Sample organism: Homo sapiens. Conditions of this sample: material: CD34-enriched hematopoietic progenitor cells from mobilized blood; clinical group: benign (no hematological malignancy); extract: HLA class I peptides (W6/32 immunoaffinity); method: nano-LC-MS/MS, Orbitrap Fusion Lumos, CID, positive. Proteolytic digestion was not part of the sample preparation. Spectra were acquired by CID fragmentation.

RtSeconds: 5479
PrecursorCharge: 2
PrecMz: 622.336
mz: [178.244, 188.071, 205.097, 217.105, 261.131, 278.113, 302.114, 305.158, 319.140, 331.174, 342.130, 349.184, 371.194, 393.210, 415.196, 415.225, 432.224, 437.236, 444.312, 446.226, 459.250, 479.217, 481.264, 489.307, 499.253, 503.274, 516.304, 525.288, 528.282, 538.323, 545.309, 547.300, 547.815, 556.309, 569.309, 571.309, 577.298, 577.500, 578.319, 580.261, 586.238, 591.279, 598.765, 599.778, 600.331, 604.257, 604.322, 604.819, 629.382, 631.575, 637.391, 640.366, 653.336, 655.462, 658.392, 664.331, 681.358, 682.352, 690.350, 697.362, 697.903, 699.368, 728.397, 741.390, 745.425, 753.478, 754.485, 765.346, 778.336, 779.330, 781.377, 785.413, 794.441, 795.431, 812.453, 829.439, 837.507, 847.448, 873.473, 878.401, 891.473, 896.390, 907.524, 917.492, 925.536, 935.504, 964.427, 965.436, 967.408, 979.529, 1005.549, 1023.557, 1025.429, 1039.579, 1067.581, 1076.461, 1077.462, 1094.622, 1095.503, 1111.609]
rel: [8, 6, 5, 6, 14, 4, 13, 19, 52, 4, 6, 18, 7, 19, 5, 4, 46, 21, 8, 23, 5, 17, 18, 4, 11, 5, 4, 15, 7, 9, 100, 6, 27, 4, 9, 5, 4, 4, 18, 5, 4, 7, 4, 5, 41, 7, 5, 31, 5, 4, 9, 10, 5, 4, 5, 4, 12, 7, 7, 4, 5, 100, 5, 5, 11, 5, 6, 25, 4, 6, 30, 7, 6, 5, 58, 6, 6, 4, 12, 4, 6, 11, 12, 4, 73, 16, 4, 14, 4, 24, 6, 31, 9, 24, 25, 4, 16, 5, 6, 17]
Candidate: QEIQSLLINW
Assignment confidence: 99%
Elemental formula: C57H90N14O17
Monoisotopic mass: 1242.6608 Da
Bonds covered: 7 of 9
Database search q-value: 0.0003
Protein's organism: Homo sapiens
Peak labels: {"205.097": "y1", "319.140": "y2", "432.224": "y3", "545.309": "y4", "658.392": "y5", "745.425": "y6", "371.194": "b3", "499.253": "b4", "699.368": "b6", "812.453": "b7", "925.536": "b8", "1039.579": "b9", "302.114": "y2-NH3", "415.196": "y3-NH3", "528.282": "y4-NH3", "728.397": "y6-NH3", "681.358": "b6-H2O", "794.441": "b7-H2O", "795.431": "b7-NH3", "907.524": "b8-H2O"}